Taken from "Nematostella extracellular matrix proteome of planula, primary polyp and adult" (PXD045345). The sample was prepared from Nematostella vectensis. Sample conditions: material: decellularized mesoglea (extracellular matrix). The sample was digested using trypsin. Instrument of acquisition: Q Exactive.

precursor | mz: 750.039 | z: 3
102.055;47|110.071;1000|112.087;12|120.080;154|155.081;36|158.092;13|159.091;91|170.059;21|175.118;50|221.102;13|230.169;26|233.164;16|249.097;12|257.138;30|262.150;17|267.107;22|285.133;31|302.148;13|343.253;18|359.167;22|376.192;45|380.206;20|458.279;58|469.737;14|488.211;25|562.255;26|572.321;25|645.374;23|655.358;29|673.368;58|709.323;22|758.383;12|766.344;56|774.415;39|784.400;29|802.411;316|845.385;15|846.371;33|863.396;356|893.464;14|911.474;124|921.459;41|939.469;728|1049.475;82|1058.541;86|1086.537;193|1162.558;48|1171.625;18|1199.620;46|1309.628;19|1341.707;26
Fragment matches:
m/z 175.118: y1
m/z 262.150: y2
m/z 376.192: y3
m/z 562.255: y5
m/z 709.323: y6
m/z 766.344: y7
m/z 863.396: y8
m/z 1049.475: y9
m/z 1162.558: y10
m/z 1309.628: y11
m/z 343.253: b1
m/z 458.279: b2
m/z 572.321: b3
m/z 673.368: b4
m/z 802.411: b5
m/z 939.469: b6
m/z 1086.537: b7
m/z 1199.620: b8
m/z 158.092: y1-NH3
m/z 359.167: y3-NH3
m/z 488.211: y4-NH3
m/z 845.385: y8-H2O
m/z 846.371: y8-NH3
m/z 655.358: b4-H2O
m/z 784.400: b5-H2O
m/z 921.459: b6-H2O
m/z 645.374: a4
m/z 774.415: a5
m/z 911.474: a6
m/z 1058.541: a7
m/z 1171.625: a8
m/z 155.081: internal PG
m/z 249.097: internal EH-H2O
m/z 257.138: internal HF-CO
m/z 267.107: internal EH
m/z 285.133: internal HF
m/z 302.148: internal PGF
m/z 102.055: Imm-E
m/z 110.071: Imm-H
m/z 112.087: Imm-R-NH3
m/z 120.080: Imm-F
m/z 159.091: Imm-W
m/z 230.169: cleaved tag
Best hit: (tmt)-LDNTEHFLWPGFGENSR
Confidence: near certain
Competing matches: none
Calculated monoisotopic mass: 2247.0912 Da; Bonds covered: 15 of 16; Neutral mass: 2247.095 Da; Stretches of unproven order: G13-E14